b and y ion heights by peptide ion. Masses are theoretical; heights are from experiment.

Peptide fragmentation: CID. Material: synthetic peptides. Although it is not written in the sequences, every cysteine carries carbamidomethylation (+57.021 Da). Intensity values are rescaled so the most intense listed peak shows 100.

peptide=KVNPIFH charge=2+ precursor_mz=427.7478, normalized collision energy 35
(156.077;78) y1
(228.171;10) b2
(257.145;3) y4²⁺
(276.679;1) b5²⁺
(303.145;51) y2
(314.166;3) y5²⁺
(342.214;15) b3
(350.213;3) b6²⁺
(416.229;10) y3
(513.282;77) y4
(552.350;22) b5
(627.325;100) y5
(699.419;95) b6
(726.393;87) y6

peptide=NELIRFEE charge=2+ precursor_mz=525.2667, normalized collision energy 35
(244.093;48) b2
(277.103;8) y2
(357.177;71) b3
(387.219;1) b6²⁺
(403.724;4) y6²⁺
(424.171;11) y3
(451.740;26) b7²⁺
(468.245;3) y7²⁺
(470.261;32) b4
(580.273;73) y4
(626.362;16) b5
(693.357;88) y5
(773.430;9) b6
(806.441;100) y6
(902.473;29) b7

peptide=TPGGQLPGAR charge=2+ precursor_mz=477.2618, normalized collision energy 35
(175.119;2) y1
(199.108;7) b2
(256.129;2) b3
(303.178;2) y3
(313.151;4) b4
(378.212;1) y8²⁺
(400.230;49) y4
(426.738;100) y9²⁺
(441.209;7) b5
(513.314;21) y5
(554.293;10) b6
(641.373;8) y6
(698.394;10) y7
(755.416;39) y8
(779.405;1) b9
(852.469;2) y9

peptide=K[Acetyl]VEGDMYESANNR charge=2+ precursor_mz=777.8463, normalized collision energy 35
(270.181;19) b2
(289.162;4) y2
(399.224;15) b3
(403.205;16) y3
(427.194;1) y7²⁺
(456.245;2) b4
(474.242;16) y4
(497.713;7) b8²⁺
(550.227;1) y9²⁺
(561.274;59) y5
(571.272;15) b5
(578.738;4) y10²⁺
(643.259;3) y11²⁺
(690.317;49) y6
(702.313;17) b6
(853.380;51) y7
(865.376;19) b7
(984.420;35) y8
(994.419;30) b8
(1081.451;8) b9
(1099.447;15) y9
(1152.488;10) b10
(1156.469;57) y10
(1266.531;5) b11
(1285.511;100) y11
(1380.574;3) b12
(1384.580;3) y12

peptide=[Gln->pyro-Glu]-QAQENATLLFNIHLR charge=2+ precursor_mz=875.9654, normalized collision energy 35
(288.203;8) y2
(311.135;11) b3
(425.262;34) y3
(440.178;10) b4
(456.774;1) y7²⁺
(513.316;2) y8²⁺
(538.346;20) y4
(554.221;12) b5
(563.840;2) y9²⁺
(599.359;3) y10²⁺
(625.258;78) b6
(652.389;53) y5
(656.380;12) y11²⁺
(720.902;9) y12²⁺
(726.305;21) b7
(732.367;2) b13²⁺
(784.931;3) y13²⁺
(788.910;2) b14²⁺
(799.457;100) y6
(820.449;3) y14²⁺
(839.389;10) b8
(912.541;92) y7
(952.473;18) b9
(1025.625;43) y8
(1099.542;6) b10
(1126.673;49) y9
(1197.710;18) y10
(1213.585;1) b11
(1311.753;7) y11
(1326.669;17) b12
(1440.796;1) y12
(1463.728;9) b13
(1576.812;8) b14